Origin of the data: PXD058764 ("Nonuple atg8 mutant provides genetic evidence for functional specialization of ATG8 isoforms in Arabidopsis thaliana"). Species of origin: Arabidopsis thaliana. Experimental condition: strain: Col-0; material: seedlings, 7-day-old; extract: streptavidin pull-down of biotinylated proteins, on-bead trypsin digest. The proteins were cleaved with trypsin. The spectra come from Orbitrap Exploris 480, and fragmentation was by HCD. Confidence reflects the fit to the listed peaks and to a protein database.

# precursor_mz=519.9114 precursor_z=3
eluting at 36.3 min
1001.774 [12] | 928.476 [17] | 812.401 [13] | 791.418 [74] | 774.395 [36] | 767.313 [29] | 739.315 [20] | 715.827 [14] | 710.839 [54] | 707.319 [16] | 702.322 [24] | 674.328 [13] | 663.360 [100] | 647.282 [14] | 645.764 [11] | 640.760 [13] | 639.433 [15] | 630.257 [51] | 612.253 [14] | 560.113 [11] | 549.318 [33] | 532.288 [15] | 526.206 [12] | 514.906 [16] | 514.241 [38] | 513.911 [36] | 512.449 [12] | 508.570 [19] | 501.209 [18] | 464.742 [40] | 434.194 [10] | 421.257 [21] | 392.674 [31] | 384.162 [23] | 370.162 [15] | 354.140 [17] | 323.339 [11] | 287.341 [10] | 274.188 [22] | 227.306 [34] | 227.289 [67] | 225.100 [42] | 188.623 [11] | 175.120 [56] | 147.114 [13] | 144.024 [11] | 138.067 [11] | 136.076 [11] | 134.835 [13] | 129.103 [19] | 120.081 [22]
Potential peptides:
#1 HSEFEHQNQFVR - 99%
Mods: none; Elemental formula: C68H96N22O21; Mass error: +0.2 ppm; Explained intensity: 64%; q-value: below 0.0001; Order not shown by the fragments: none
Annotation:
1001.774 [12] (none) | 928.476 [17] (y7) | 812.401 [13] (none) | 791.418 [74] (y6) | 774.395 [36] (y6-NH3) | 767.313 [29] (b6) | 739.315 [20] (a6) | 715.827 [14] (none) | 710.839 [54] (y11++) | 707.319 [16] (none) | 702.322 [24] (y11-NH3++) | 674.328 [13] (none) | 663.360 [100] (y5) | 647.282 [14] (none) | 645.764 [11] (none) | 640.760 [13] (none) | 639.433 [15] (none) | 630.257 [51] (b5) | 612.253 [14] (b5-H2O) | 560.113 [11] (none) | 549.318 [33] (y4) | 532.288 [15] (y4-NH3) | 526.206 [12] (none) | 514.906 [16] (none) | 514.241 [38] (p-NH3+++) | 513.911 [36] (p-H2O+++) | 512.449 [12] (none) | 508.570 [19] (none) | 501.209 [18] (b4) | 464.742 [40] (y7++) | 434.194 [10] (none) | 421.257 [21] (y3) | 392.674 [31] (none) | 384.162 [23] (b6++) | 370.162 [15] (none) | 354.140 [17] (b3) | 323.339 [11] (none) | 287.341 [10] (none) | 274.188 [22] (y2) | 227.306 [34] (none) | 227.289 [67] (none) | 225.100 [42] (b2) | 188.623 [11] (none) | 175.120 [56] (y1) | 147.114 [13] (none) | 144.024 [11] (none) | 138.067 [11] (none) | 136.076 [11] (none) | 134.835 [13] (none) | 129.103 [19] (none) | 120.081 [22] (imm(F))